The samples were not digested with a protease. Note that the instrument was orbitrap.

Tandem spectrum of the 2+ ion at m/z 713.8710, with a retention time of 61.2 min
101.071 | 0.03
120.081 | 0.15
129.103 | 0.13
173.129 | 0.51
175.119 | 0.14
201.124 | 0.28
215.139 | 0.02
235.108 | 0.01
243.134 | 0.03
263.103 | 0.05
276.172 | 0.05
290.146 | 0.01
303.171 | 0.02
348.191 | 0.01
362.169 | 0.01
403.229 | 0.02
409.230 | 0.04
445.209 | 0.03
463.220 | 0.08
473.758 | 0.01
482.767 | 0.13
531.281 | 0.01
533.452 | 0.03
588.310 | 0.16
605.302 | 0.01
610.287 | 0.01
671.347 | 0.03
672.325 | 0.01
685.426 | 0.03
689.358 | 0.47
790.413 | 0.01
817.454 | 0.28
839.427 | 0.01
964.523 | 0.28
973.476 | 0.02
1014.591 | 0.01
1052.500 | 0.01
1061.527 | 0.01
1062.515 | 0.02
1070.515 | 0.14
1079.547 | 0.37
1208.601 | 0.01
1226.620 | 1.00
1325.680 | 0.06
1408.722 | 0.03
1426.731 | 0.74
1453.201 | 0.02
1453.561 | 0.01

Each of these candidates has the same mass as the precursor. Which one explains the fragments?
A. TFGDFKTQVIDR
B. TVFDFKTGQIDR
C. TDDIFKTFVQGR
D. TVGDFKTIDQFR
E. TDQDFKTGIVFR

B = TVFDFKTGQIDR.

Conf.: near certain
Labelled peaks: y1+ at 175.119, y2+ at 290.146, y3+ at 403.229, y5+ at 588.310, y6+ at 689.358, y7+ at 817.454, y7++ at 409.230, y8+ at 964.523, y8++ at 482.767, y9+ at 1079.547, y10+ at 1226.620, y11+ at 1325.680, b2+ at 201.124, b3+ at 348.191, b4+ at 463.220, b5+ at 610.287, b7+ at 839.427, y6-H2O+ at 671.347, y6-NH3+ at 672.325, y8-H2O++ at 473.758, y9-NH3+ at 1062.515, y10-H2O+ at 1208.601, y10-NH3++ at 605.302, b4-H2O+ at 445.209, a2+ at 173.129, p+ at 1426.731, internal FD-CO at 235.108, internal FD at 263.103, internal FK at 276.172, internal VFD at 362.169, imm(Q) at 101.071, imm(F) at 120.081